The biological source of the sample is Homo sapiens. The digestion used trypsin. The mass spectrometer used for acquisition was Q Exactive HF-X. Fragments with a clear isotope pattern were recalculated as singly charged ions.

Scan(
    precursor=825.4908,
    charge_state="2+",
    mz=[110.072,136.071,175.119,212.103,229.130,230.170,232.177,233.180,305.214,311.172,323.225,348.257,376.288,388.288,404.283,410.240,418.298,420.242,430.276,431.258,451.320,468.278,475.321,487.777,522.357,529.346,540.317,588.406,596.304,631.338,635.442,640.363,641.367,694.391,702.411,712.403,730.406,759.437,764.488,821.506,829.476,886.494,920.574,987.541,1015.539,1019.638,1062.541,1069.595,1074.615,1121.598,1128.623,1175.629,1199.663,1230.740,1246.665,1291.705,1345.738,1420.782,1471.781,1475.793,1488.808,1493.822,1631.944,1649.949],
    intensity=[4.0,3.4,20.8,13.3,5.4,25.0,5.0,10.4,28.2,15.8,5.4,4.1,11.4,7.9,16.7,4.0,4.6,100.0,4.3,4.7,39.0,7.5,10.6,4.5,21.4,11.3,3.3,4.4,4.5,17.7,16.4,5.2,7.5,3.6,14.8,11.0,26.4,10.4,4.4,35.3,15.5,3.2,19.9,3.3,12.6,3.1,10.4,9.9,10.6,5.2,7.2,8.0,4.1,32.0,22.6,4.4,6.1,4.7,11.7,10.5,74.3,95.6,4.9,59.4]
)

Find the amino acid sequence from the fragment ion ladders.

The neutral mass is 1648.967 Da for the 2+ precursor at m/z 825.4908.

From a start of water plus a proton (19.018), the y ions read from the C-terminal end:
y1 451.320: +432.302 = K(+304.21)
y2 522.357: +71.037 = A
y3 635.442: +113.085 = L/I
y4 764.488: +129.046 = a mass that would fit E
y5 821.506: +57.018 = G
y6 920.574: +99.068 = V
y7 1019.638: +99.064 = V
y9 1230.740: +211.102 = a gap that may be N + P (this step gives no order)
From: last y ion; to: whole peptide (MH+); difference: 419.23 = D with the terminal +304.21

We read the b series from the N-terminus, starting from a proton (1.007):
b1 420.242: +419.235 = D with the terminal +304.21
b3 631.338: +211.096 = a gap that may be N + P (this step gives no order)
b4 730.406: +99.068 = V
b5 829.476: +99.070 = V
b6 886.494: +57.018 = G
b7 1015.539: +129.045 = a mass that would fit E
b8 1128.623: +113.084 = L/I
b9 1199.663: +71.040 = A
MH+ minus water minus the last b ion: 432.30 = K(+304.21)

So far the sequence reads [TMTpro]-D[gap 211.096]VVG[gap 129.045]LAK[TMTpro], with masses in place of the unread parts. I and L are not distinguished.

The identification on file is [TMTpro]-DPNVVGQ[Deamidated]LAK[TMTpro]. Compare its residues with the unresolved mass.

PN weighs 211.096, for the gap of 211.096.
Q[Deamidated] weighs 129.043, for the gap of 129.045.
The peptide's calculated mass is 1648.965 Da.

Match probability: 0.99
Peak identities: 305.214: cleaved tag; 311.172: int. PNV; 410.240: int. PNVV; 420.242: b1; 451.320: y1; 522.357: y2; 596.304: int. PNVVGQ[Deamidated]; 631.338: b3; 635.442: y3; 702.411: a4; 730.406: b4; 764.488: y4; 821.506: y5; 829.476: b5; 886.494: b6; 920.574: y6; 987.541: a7; 1015.539: b7; 1019.638: y7; 1128.623: b8; 1199.663: b9; 1230.740: y9